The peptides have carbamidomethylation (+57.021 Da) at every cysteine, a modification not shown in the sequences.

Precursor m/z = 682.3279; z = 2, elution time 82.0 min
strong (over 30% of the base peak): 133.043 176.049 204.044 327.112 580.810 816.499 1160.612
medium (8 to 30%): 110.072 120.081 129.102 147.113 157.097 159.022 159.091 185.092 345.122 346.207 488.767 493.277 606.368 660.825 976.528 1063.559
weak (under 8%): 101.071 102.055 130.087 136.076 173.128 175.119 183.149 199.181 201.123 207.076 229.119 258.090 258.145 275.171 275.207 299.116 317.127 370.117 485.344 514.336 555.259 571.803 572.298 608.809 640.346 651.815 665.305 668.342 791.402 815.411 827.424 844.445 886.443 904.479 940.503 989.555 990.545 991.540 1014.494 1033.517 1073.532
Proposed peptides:
* [Carbamyl]-CPSCPLLFAQK (prob. 99%)
Mods: carbamylation on the N-terminus; Formula: C59H94N16O17S2; Theoretical neutral mass: 1362.6424 Da; Error: -0.9 ppm; Share of listed intensity explained: 77%; Backbone bonds with an ion: 8 of 10; Protein's organism: Homo sapiens
What each peak is: 580.810 is y(10)²⁺, 816.499 is y(7), 1160.612 is y(10), 204.044 is b(1), 176.049 is a(1), 133.043 is imm. C(cam), 327.112 is PSC-H2O internal, 345.122 is PSC internal, 493.277 is y(4), 1063.559 is y(9), 976.528 is y(8), 129.102 is y(1)-H2O, 120.081 is imm. F, 488.767 is y(8)²⁺, 147.113 is y(1), 185.092 is PS internal, 346.207 is y(3), 157.097 is PS-CO internal, 668.342 is PSCPLL internal, 275.171 is y(2), 101.071 is imm. Q, 130.087 is y(1)-NH3, 571.803 is y(10)-H2O²⁺, 555.259 is PSCPL internal, 572.298 is y(10)-NH3²⁺, 258.145 is y(2)-NH3, 370.117 is b(3)-H2O, 258.090 is CP internal

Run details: The sample material stems from Homo sapiens. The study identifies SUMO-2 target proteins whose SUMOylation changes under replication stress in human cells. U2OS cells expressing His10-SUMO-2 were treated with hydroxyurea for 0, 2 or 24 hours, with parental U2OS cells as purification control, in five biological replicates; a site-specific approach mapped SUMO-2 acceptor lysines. Experimental condition: strain: U2OS; treatment: hydroxyurea; time: 24 h; extract: His10-SUMO-2 conjugate purification (denaturing). enzyme=trypsin. Ions fragmented via HCD.